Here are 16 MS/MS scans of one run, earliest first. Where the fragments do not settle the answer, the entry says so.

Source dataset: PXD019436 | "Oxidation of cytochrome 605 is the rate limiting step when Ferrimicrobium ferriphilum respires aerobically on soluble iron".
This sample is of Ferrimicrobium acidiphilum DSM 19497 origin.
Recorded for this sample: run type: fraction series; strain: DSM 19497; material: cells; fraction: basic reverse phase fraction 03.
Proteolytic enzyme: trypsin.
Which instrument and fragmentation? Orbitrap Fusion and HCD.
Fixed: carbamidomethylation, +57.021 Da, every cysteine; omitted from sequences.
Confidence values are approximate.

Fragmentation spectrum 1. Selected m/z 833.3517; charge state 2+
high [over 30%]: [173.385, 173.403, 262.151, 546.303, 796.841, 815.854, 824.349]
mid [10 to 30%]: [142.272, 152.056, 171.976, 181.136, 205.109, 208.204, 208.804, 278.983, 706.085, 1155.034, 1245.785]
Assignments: none made
Likeliest peptide: unknown
Observed mass: 1664.689 Da

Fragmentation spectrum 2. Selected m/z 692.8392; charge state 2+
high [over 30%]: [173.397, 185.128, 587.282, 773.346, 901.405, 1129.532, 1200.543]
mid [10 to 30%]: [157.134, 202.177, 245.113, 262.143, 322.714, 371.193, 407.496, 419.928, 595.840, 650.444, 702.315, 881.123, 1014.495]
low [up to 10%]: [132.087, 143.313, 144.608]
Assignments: none made
Likeliest peptide: unidentified
Observed mass: 1383.664 Da

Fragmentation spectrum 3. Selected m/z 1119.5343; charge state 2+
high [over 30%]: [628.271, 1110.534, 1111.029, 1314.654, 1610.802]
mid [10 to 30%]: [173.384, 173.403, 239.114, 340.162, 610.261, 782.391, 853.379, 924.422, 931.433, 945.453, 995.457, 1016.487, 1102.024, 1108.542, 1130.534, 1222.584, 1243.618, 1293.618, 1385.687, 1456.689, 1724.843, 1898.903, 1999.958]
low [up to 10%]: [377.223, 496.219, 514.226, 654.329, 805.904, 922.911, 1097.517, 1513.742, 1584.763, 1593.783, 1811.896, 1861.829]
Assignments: none made
Likeliest peptide: unidentified
Observed mass: 2237.054 Da

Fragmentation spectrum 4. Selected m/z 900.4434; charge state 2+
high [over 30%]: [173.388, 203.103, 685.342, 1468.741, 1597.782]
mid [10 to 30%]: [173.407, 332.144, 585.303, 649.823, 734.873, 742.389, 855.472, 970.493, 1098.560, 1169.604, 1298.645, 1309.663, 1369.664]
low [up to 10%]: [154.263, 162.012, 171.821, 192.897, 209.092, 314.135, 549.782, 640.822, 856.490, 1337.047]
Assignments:
203.103: y(2)
332.144: y(3)
742.389: b(8)
855.472: b(9)
970.493: b(10)
1098.560: b(11)
549.782: b(11)++
1169.604: b(12)
585.303: b(12)++
1298.645: b(13)
649.823: b(13)++
1369.664: b(14)
685.342: b(14)++
1468.741: b(15)
734.873: b(15)++
1597.782: b(16)
314.135: y(3)-H2O
1309.663: y(13)-H2O
640.822: b(13)-H2O++
Likeliest peptide: RGDGSVGLIDQAEAVEPS, probability 0.99
Matched intensity: 84%; Species: Ferrimicrobium acidiphilum; Observed mass: 1798.872 Da; Order not shown by the fragments: R1-L8, P17-S18

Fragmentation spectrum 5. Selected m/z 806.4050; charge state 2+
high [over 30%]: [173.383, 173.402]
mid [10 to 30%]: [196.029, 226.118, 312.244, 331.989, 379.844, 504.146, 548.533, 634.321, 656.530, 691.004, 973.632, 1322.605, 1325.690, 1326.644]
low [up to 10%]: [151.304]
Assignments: none made
Likeliest peptide: no confident match
Observed mass: 1610.795 Da

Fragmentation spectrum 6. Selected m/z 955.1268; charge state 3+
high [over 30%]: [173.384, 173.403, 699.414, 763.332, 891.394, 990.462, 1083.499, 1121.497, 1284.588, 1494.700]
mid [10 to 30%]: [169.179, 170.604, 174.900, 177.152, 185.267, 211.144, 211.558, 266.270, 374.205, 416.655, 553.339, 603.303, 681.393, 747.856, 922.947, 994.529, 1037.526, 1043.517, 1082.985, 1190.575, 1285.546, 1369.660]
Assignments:
603.303: y(4)
763.332: y(5)
891.394: y(6)
990.462: y(7)
1121.497: y(8)
1494.700: y(11)
747.856: y(11)++
1082.985: y(18)++
699.414: b(7)
1043.517: b(10)
1369.660: b(14)
553.339: b(6)-H2O
681.393: b(7)-H2O
211.144: internal PL
Likeliest peptide: TLTGVVQPSCPASAPLYMVQCNWQR, probability 0.90
Matched intensity: 49%; Species: Ferrimicrobium acidiphilum; Observed mass: 2862.359 Da; Order not shown by the fragments: T1-Q7, P8-C10, P11-A14, P15-Y17, N22-R25

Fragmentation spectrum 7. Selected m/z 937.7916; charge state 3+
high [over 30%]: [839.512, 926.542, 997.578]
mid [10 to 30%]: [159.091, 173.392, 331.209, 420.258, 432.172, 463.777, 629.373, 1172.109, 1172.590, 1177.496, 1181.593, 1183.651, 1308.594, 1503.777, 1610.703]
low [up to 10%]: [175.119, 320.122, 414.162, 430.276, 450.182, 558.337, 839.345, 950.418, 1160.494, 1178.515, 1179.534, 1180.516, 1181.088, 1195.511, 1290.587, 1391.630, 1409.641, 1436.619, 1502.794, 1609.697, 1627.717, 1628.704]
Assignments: none made
Likeliest peptide: no reliable match
Observed mass: 2810.353 Da

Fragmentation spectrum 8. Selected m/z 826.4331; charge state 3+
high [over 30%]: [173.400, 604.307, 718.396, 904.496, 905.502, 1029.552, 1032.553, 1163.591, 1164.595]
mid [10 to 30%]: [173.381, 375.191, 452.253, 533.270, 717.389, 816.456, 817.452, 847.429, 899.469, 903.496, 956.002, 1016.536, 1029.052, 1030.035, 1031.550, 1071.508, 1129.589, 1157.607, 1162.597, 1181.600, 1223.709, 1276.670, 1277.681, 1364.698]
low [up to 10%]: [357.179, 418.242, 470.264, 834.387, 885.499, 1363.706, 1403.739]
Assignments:
885.499: y(8)
1223.709: y(12)
1029.052: y(19)++
1157.607: y(22)++
1029.552: y(19)++ 13C
Likeliest peptide: YGSIFIDYAHSPGALEQVLVAAR, probability 0.35
Observed mass: 2476.277 Da
Likely also present: SSLSLMQSVIADATAR, charge 2, m/z 825.43; its peaks: y(4) 418.242, y(5) 533.270, y(6) 604.307, y(7) 717.389, y(8) 816.456, y(10) 1031.550

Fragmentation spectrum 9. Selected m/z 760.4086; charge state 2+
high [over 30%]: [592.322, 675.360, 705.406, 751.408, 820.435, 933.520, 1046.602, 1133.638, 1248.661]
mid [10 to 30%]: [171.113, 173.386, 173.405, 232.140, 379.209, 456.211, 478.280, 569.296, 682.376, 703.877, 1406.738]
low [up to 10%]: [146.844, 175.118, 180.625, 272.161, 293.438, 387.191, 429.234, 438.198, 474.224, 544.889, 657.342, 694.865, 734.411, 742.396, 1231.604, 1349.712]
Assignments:
175.118: y(1)
1133.638: y(10)
1248.661: y(11)
1406.738: y(13)
703.877: y(13)++
272.161: b(3)
387.191: b(4)
694.865: y(13)-H2O++
751.408: precursor-H2O++
Likeliest peptide: LSADQYLALDALAR, probability 0.35
Observed mass: 1518.803 Da

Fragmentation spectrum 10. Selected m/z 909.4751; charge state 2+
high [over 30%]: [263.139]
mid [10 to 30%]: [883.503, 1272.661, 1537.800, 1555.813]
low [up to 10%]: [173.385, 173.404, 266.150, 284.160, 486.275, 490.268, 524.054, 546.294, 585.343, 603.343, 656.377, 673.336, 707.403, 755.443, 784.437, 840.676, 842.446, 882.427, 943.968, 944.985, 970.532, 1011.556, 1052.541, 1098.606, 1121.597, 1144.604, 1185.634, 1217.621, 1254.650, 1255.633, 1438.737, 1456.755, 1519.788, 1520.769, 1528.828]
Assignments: none made
Likeliest peptide: no peptide assigned
Observed mass: 1816.936 Da

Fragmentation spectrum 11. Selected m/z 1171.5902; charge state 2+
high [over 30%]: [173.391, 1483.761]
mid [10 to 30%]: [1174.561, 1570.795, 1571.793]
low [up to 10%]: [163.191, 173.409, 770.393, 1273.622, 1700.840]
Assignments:
770.393: y(6)
1174.561: y(10)
1273.622: y(11)
1483.761: y(13)
1570.795: y(14)
1571.793: y(14) 13C
Likeliest peptide: WLELTESPIVFDAAYDFLGR, probability 0.90
Matched intensity: 43%; Species: Ferrimicrobium acidiphilum; Observed mass: 2341.166 Da; Order not shown by the fragments: W1-E6, P8-I9, F11-A14, Y15-R20

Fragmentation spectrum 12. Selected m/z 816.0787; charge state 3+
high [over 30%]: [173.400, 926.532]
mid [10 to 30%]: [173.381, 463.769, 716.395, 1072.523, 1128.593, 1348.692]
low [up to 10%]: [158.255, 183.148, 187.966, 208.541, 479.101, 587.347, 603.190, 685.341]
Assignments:
587.347: y(5)
716.395: y(6)
926.532: y(8)
463.769: y(8)++
1128.593: y(10)
Likeliest peptide: FDSLIFDFLGYSDPIEIEAVR, probability 0.90
Matched intensity: 35%; Species: Ferrimicrobium acidiphilum; Observed mass: 2445.214 Da; Order not shown by the fragments: F1-Y11, S12-D13, P14-I15, I17-R21

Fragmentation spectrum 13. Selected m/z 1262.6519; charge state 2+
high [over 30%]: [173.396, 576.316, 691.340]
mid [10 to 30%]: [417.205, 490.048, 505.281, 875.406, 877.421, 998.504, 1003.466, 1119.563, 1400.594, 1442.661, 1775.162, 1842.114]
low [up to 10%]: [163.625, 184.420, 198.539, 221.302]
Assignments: none made
Likeliest peptide: unknown
Observed mass: 2523.289 Da

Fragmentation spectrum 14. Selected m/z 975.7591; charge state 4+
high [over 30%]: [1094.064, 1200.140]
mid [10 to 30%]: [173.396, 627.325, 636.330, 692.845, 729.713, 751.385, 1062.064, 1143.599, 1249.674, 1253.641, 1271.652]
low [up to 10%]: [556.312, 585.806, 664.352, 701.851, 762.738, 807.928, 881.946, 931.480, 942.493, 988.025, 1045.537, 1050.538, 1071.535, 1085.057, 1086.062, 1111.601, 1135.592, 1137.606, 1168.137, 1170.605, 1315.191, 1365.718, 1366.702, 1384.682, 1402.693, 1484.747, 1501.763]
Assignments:
664.352: y(5)
1050.538: y(9)
881.946: y(16)++
931.480: y(17)++
988.025: y(18)++
1045.537: y(19)++
1094.064: y(20)++
729.713: y(20)+++
1143.599: y(21)++
762.738: y(21)+++
1200.140: y(22)++
1249.674: y(23)++
1315.191: y(24)++
1365.718: y(25)++
556.312: b(6)
942.493: b(10)
1071.535: b(11)
1170.605: b(12)
1271.652: b(13)
1402.693: b(14)
1501.763: b(15)
751.385: y(13)-H2O++
1062.064: y(20)-CH4SO++
1085.057: y(20)-H2O++
1111.601: y(21)-CH4SO++
1168.137: y(22)-CH4SO++
1253.641: b(13)-H2O
1384.682: b(14)-H2O
1484.747: b(15)-NH3
Likeliest peptide: TGINGLSIADEVTMVIVPDLVTAATRPDGTIDLAM(+15.99)WK, probability 0.90
Matched intensity: 80%; Species: Ferrimicrobium acidiphilum; Observed mass: 3899.007 Da; Order not shown by the fragments: T1-L6, S7-D10, T22-D28, G29-D32, L33-K37

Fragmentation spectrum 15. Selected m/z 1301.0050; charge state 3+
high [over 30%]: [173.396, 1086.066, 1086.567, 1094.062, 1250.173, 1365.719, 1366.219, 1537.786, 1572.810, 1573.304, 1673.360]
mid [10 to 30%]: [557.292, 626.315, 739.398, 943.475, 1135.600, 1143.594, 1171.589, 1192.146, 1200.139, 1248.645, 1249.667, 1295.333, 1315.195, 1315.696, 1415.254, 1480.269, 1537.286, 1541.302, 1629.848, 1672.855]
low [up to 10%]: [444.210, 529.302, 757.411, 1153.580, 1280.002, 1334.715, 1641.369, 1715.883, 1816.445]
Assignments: none made
Likeliest peptide: unidentified
Observed mass: 3899.993 Da

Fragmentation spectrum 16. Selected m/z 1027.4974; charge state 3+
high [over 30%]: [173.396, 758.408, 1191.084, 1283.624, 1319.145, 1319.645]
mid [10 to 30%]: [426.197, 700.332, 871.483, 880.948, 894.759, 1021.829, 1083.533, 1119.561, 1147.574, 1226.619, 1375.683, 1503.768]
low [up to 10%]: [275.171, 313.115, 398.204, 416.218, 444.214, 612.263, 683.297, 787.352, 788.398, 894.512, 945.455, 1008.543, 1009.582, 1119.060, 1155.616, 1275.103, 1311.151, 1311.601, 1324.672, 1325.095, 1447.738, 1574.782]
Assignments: none made
Likeliest peptide: no reliable match
Observed mass: 3079.470 Da